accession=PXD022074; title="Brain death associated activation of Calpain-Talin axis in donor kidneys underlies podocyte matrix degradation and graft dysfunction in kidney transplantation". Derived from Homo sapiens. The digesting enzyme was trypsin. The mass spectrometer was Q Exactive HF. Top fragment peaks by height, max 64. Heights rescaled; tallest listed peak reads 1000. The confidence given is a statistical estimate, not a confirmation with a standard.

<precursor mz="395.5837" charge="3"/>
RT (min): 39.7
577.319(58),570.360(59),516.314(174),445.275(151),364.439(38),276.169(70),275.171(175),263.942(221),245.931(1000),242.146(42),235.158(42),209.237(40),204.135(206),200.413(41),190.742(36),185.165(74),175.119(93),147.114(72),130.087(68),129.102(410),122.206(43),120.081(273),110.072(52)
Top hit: AGIKVTVAGLAGK
Reliability: 0.99
Chemical formula: C53H97N15O15; Monoisotopic mass: 1183.7289 Da; Error: +0.3 ppm; Share of listed intensity explained: 41%; Cleavages seen: 8 of 12; Source protein: Parkinson disease protein 7 (PARK7, Q99497); Protein's organism: Homo sapiens; Precursor neutral mass: 1183.729 Da; Residues whose order the peaks leave open: A1-I3, K4-V5, G9-L10
Assignments:
129.102 y1-H2O
130.087 y1-NH3
147.114 y1
204.135 y2
235.158 b5²⁺
242.146 b3
275.171 y3
445.275 y5
516.314 y6
570.360 b6